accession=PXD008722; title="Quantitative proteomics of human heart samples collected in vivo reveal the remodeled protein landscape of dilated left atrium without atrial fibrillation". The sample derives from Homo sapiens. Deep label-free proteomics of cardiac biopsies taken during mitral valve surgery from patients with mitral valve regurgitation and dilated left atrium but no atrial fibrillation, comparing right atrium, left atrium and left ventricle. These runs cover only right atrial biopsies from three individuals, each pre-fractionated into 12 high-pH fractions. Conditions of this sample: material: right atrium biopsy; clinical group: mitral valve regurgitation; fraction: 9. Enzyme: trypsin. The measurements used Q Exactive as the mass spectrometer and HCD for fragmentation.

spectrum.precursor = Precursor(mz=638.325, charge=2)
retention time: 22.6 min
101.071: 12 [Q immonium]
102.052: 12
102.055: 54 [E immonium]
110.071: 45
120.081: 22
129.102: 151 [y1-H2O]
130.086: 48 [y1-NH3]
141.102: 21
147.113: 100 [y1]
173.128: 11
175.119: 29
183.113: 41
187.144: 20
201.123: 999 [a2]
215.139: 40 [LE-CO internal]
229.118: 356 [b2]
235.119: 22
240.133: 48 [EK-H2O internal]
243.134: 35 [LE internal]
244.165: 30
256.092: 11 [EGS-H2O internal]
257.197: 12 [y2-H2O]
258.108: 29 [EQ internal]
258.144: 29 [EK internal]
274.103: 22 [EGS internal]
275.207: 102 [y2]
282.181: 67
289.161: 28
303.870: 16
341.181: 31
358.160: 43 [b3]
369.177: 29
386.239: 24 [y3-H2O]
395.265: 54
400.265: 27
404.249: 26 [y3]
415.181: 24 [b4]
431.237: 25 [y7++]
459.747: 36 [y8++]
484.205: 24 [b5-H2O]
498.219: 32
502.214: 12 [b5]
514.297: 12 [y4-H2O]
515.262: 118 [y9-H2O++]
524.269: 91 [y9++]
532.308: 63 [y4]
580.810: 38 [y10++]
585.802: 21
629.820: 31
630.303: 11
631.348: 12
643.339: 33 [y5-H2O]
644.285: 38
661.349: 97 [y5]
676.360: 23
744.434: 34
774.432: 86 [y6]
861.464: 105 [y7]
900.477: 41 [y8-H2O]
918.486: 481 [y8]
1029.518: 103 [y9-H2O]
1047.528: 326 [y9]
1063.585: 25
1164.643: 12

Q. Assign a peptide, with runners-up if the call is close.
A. DLEGSLEQEKK
Assignment confidence: confident, 99%